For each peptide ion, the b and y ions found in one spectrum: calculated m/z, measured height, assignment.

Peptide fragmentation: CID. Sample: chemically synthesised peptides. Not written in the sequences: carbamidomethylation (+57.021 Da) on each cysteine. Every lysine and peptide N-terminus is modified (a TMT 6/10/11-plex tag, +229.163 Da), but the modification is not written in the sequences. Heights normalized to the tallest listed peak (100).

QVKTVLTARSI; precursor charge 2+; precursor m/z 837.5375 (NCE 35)
peak 358.229 13 (b1+)
peak 375.235 4 (y3+)
peak 446.272 4 (y4+)
peak 457.297 9 (b2+)
peak 507.839 13 (b5++)
peak 547.320 22 (y5+)
peak 564.381 17 (b6++)
peak 609.393 26 (y9++)
peak 614.905 9 (b7++)
peak 650.424 26 (b8++)
peak 658.927 30 (y10++)
peak 660.404 26 (y6+)
peak 728.474 70 (b9++)
peak 759.472 100 (y7+)
peak 771.990 65 (b10++)
peak 814.555 48 (b3+)
peak 860.520 13 (y8+)
peak 915.603 9 (b4+)
peak 1014.671 13 (b5+)
peak 1127.755 17 (b6+)
peak 1217.778 22 (y9+)
peak 1228.803 4 (b7+)
peak 1299.840 9 (b8+)
peak 1316.846 30 (y10+)

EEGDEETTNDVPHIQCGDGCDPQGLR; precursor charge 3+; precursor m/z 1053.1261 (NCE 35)
peak 345.224 1 (y3+)
peak 359.213 2 (b1+)
peak 473.283 1 (y4+)
peak 488.255 4 (b2+)
peak 545.277 2 (b3+)
peak 570.336 100 (y5+)
peak 660.304 28 (b4+)
peak 685.363 3 (y6+)
peak 738.322 2 (y13++)
peak 789.346 10 (b5+)
peak 806.851 8 (y14++)
peak 841.871 26 (b13++)
peak 845.393 2 (y7+)
peak 855.378 56 (y15++)
peak 898.413 13 (b14++)
peak 902.415 35 (y8+)
peak 904.912 18 (y16++)
peak 918.389 18 (b6+)
peak 962.442 16 (b15++)
peak 1017.442 5 (y9+)
peak 1019.437 8 (b7+)
peak 1070.968 2 (b17++)
peak 1074.463 7 (y10+)
peak 1120.484 9 (b8+)
peak 1128.482 40 (b18++)
peak 1234.527 18 (b9+)
peak 1237.008 6 (b20++)
peak 1249.537 5 (y22++)
peak 1294.521 85 (b21++)
peak 1335.561 3 (y24++)
peak 1349.554 59 (b10+)
peak 1362.552 13 (y12+)
peak 1435.588 1 (b24++)
peak 1448.623 57 (b11+)
peak 1475.637 14 (y13+)
peak 1492.130 1 (b25++)
peak 1545.675 1 (b12+)
peak 1612.695 3 (y14+)
peak 1682.734 2 (b13+)
peak 1709.748 14 (y15+)
peak 1795.818 3 (b14+)

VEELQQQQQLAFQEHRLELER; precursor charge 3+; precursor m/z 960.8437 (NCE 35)
peak 304.162 1 (y2+)
peak 329.239 13 (b1+)
peak 417.246 23 (y3+)
peak 458.281 15 (b2+)
peak 476.770 33 (y7++)
peak 546.288 7 (y4+)
peak 587.324 39 (b3+)
peak 605.320 3 (y9++)
peak 659.372 13 (y5+)
peak 678.855 7 (y10++)
peak 700.408 33 (b4+)
peak 714.373 13 (y11++)
peak 770.915 5 (y12++)
peak 815.473 5 (y6+)
peak 828.466 40 (b5+)
peak 834.944 10 (y13++)
peak 898.974 14 (y14++)
peak 952.532 9 (y7+)
peak 1027.032 7 (y16++)
peak 1033.529 5 (b15++)
peak 1081.575 10 (y8+)
peak 1084.584 17 (b7+)
peak 1091.062 22 (y17++)
peak 1111.579 23 (b16++)
peak 1147.604 62 (y18++)
peak 1168.121 5 (b17++)
peak 1209.633 2 (y9+)
peak 1212.642 64 (b8+)
peak 1232.643 66 (b18++)
peak 1276.646 100 (y20++)
peak 1289.185 10 (b19++)
peak 1340.701 20 (b9+)
peak 1353.706 96 (b20++)
peak 1356.702 4 (y10+)
peak 1427.739 1 (y11+)
peak 1453.785 11 (b10+)
peak 1524.822 14 (b11+)
peak 1540.823 2 (y12+)
peak 1671.890 4 (b12+)
peak 1799.949 4 (b13+)
peak 1928.992 14 (b14+)

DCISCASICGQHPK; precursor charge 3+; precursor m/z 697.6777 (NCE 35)
peak 305.697 5 (y3++)
peak 345.197 3 (b1+)
peak 376.276 14 (y1+)
peak 398.237 2 (y5++)
peak 473.328 100 (y2+)
peak 478.253 6 (y6++)
peak 505.228 2 (b2+)
peak 534.795 4 (y7++)
peak 578.311 3 (y8++)
peak 610.387 9 (y3+)
peak 613.829 39 (y9++)
peak 618.312 8 (b3+)
peak 705.344 4 (b4+)
peak 737.361 3 (y11++)
peak 738.446 2 (y4+)
peak 793.903 2 (y12++)
peak 795.467 19 (y5+)
peak 809.852 31 (b12++)
peak 858.379 2 (b13++)
peak 865.375 7 (b5+)
peak 873.918 4 (y13++)
peak 936.412 6 (b6+)
peak 955.498 7 (y6+)
peak 1023.444 8 (b7+)
peak 1068.582 1 (y7+)
peak 1136.528 9 (b8+)
peak 1226.651 1 (y9+)
peak 1296.558 3 (b9+)
peak 1353.580 2 (b10+)
peak 1481.638 10 (b11+)

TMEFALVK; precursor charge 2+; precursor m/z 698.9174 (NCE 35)
peak 330.236 2 (y4++)
peak 331.218 32 (b1+)
peak 376.276 100 (y1+)
peak 462.258 26 (b2+)
peak 475.344 68 (y2+)
peak 588.428 57 (y3+)
peak 591.301 93 (b3+)
peak 659.465 62 (y4+)
peak 738.369 49 (b4+)
peak 806.534 84 (y5+)
peak 809.406 73 (b5+)
peak 922.491 77 (b6+)
peak 935.576 36 (y6+)
peak 1021.559 60 (b7+)
peak 1066.617 39 (y7+)

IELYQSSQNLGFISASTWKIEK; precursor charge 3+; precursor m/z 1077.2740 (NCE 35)
peak 343.254 17 (b1+)
peak 376.276 52 (y1+)
peak 472.297 48 (b2+)
peak 488.334 14 (y4++)
peak 505.318 24 (y2+)
peak 581.373 14 (y5++)
peak 585.381 59 (b3+)
peak 618.402 24 (y3+)
peak 631.897 10 (y6++)
peak 675.413 17 (y7++)
peak 710.932 28 (y8++)
peak 748.444 62 (b4+)
peak 754.448 48 (y9++)
peak 810.990 41 (y10++)
peak 876.503 100 (b5+)
peak 884.524 24 (y11++)
peak 913.035 79 (y12++)
peak 963.535 45 (b6+)
peak 969.577 41 (y13++)
peak 975.660 48 (y4+)
peak 1026.598 100 (y14++)
peak 1050.567 52 (b7+)
peak 1090.628 14 (y15++)
peak 1134.144 34 (y16++)
peak 1161.740 48 (y5+)
peak 1177.660 72 (y17++)
peak 1178.625 45 (b8+)
peak 1241.689 31 (y18++)
peak 1262.787 34 (y6+)
peak 1292.668 48 (b9+)
peak 1306.710 45 (b19++)
peak 1323.221 100 (y19++)
peak 1349.819 62 (y7+)
peak 1363.252 69 (b20++)
peak 1379.763 76 (y20++)
peak 1405.752 52 (b10+)
peak 1420.856 34 (y8+)
peak 1427.773 52 (b21++)
peak 1444.284 76 (y21++)
peak 1462.774 34 (b11+)
peak 1507.888 97 (y9+)
peak 1609.842 24 (b12+)
peak 1620.973 24 (y10+)
peak 1722.926 17 (b13+)
peak 1768.041 7 (y11+)
peak 1809.958 17 (b14+)
peak 1825.062 28 (y12+)
peak 1938.146 3 (y13+)

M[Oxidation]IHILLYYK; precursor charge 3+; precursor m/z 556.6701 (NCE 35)
peak 314.178 23 (b3++)
peak 370.720 34 (b4++)
peak 376.276 22 (y1+)
peak 377.206 5 (b1+)
peak 408.247 1 (y4++)
peak 427.262 100 (b5++)
peak 464.789 2 (y5++)
peak 483.804 100 (b6++)
peak 490.290 3 (b2+)
peak 521.331 7 (y6++)
peak 539.339 49 (y2+)
peak 565.336 14 (b7++)
peak 627.349 11 (b3+)
peak 646.867 9 (b8++)
peak 702.402 53 (y3+)
peak 740.433 5 (b4+)
peak 815.486 27 (y4+)
peak 853.517 2 (b5+)
peak 928.570 7 (y5+)
peak 966.601 1 (b6+)

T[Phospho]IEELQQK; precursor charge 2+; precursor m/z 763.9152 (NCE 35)
peak 376.276 30 (y1+)
peak 411.184 28 (b1+)
peak 504.334 30 (y2+)
peak 524.268 5 (b2+)
peak 558.827 1 (y7++)
peak 632.393 41 (y3+)
peak 653.311 39 (b3+)
peak 745.477 68 (y4+)
peak 782.353 25 (b4+)
peak 874.520 55 (y5+)
peak 895.438 25 (b5+)
peak 1003.562 63 (y6+)
peak 1023.496 22 (b6+)
peak 1116.646 100 (y7+)
peak 1151.555 18 (b7+)

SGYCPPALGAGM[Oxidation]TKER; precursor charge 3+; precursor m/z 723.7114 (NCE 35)
peak 688.382 50 (y11++)
peak 697.318 100 (b4+)
peak 736.908 25 (y12++)
peak 966.524 50 (y6+)
peak 998.008 75 (b15++)